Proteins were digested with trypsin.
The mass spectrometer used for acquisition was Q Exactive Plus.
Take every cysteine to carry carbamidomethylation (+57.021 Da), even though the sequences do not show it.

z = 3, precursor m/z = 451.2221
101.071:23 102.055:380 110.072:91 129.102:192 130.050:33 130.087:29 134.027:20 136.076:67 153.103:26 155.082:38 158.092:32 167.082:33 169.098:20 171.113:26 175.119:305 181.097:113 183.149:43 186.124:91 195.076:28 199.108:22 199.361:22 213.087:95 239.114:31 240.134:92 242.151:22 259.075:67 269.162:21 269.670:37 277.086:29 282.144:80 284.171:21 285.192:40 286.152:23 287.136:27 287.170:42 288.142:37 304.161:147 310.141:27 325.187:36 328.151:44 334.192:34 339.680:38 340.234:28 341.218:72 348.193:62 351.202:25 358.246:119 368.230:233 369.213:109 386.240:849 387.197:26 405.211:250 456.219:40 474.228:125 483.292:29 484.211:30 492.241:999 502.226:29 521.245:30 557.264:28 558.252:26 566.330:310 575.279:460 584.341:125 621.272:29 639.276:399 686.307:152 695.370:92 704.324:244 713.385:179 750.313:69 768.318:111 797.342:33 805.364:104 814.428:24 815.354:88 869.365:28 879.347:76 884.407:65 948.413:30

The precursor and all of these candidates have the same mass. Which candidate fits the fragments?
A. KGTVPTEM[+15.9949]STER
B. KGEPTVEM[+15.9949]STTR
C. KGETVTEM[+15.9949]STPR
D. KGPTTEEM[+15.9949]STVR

A (KGTVPTEM[+15.9949]STER).

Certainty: near certain
Matched peaks:
102.055: imm. E
158.092: y1-NH3
169.098: b2-NH3
171.113: PT-CO internal
175.119: y1
181.097: PT-H2O internal
186.124: b2
199.108: PT internal
242.151: b5++
259.075: EM[+15.9949]-H2O internal
269.162: b3-H2O
277.086: EM[+15.9949] internal
286.152: y2-H2O
287.136: y2-NH3
287.170: b3
304.161: y2
310.141: PTE-H2O internal
328.151: PTE internal
348.193: b7-H2O++
358.246: a4
368.230: b4-H2O
369.213: b4-NH3
386.240: b4
387.197: y3-H2O
405.211: y3
474.228: b9++
483.292: b5
492.241: y4
566.330: b6-H2O
575.279: y5-CH4SO
584.341: b6
621.272: y5-H2O
639.276: y5
695.370: b7-H2O
704.324: y6-CH4SO
713.385: b7
750.313: y6-H2O
768.318: y6
805.364: y7-CH4SO
869.365: y7
948.413: y8-H2O